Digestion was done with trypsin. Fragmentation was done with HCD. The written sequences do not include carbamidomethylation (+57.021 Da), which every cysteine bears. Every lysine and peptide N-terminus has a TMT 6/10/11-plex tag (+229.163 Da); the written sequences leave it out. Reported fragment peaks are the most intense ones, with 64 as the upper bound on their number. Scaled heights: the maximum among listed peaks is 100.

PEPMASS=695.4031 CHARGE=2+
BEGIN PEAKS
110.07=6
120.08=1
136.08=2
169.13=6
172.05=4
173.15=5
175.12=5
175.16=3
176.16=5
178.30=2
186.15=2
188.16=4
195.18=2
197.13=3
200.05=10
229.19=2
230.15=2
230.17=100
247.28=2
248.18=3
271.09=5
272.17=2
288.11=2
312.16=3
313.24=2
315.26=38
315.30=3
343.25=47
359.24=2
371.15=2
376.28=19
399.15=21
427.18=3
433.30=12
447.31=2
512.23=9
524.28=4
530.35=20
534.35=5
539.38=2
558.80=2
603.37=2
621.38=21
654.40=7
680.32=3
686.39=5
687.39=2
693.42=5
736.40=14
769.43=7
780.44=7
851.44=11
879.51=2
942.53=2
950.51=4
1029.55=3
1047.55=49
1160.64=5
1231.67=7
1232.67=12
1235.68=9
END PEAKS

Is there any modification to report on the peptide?
None.

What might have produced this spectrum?
* LPVDDSTGK | 99%

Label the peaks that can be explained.
169.13  PV-CO internal
197.13  PV internal
230.17  whole tag
312.16  PVD internal
315.26  a1
343.25  b1
376.28  y1
427.18  PVDD internal
433.30  y2
524.28  y8++
534.35  y3
539.38  b3
603.37  y4-H2O
621.38  y4
654.40  b4
686.39  parent-H2O++
736.40  y5
769.43  b5
851.44  y6
950.51  y7
1029.55  y8-H2O
1047.55  y8

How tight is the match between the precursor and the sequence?
m/z (calc) = 695.4031; error = 0.0 ppm.